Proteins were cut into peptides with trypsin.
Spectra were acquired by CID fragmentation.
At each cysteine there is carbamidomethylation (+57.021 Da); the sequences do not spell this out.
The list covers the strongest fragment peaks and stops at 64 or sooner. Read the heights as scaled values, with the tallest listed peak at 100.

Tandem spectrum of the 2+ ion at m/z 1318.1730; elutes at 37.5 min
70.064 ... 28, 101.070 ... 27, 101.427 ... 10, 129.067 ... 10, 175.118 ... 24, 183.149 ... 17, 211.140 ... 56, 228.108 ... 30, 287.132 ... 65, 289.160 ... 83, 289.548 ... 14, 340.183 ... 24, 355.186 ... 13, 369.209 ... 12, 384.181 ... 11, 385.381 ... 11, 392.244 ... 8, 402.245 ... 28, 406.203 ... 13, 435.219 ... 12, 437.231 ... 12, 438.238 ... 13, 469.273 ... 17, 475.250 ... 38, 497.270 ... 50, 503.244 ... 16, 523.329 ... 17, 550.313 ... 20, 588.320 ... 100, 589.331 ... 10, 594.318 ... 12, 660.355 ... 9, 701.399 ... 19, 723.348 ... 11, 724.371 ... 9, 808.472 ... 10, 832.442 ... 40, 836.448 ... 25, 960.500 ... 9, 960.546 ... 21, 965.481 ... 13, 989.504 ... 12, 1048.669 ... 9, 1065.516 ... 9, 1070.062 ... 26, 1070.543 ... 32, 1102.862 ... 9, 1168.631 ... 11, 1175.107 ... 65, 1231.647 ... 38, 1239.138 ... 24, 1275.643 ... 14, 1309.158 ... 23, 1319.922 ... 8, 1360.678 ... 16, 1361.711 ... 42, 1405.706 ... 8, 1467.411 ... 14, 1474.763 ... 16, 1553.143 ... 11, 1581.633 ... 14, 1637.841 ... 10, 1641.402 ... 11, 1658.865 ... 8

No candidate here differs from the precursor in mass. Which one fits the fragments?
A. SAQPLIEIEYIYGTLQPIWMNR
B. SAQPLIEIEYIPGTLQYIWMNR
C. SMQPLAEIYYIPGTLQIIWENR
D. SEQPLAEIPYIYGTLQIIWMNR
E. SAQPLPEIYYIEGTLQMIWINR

E
Ion matches (b and y): 8 for A, 8 for B, 2 for C, 6 for D and 18 for E.

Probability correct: 99%
Identified fragments: 70.06 = imm(P), 101.07 = imm(Q), 175.12 = y1, 183.15 = int PL-CO, 211.14 = int PL, 287.13 = b3, 289.16 = y2, 340.18 = int LPE, 384.18 = b4, 402.25 = y3, 469.27 = a5, 497.27 = b5, 503.24 = int PEIY, 588.32 = y4, 594.32 = b6, 701.40 = y5, 723.35 = b7, 832.44 = y6, 836.45 = b8, 960.50 = y7, 1070.06 = y17++, 1175.11 = y19++, 1231.65 = y10, 1239.14 = y20++, 1275.64 = b11, 1309.16 = precursor-H2O++, 1360.68 = y11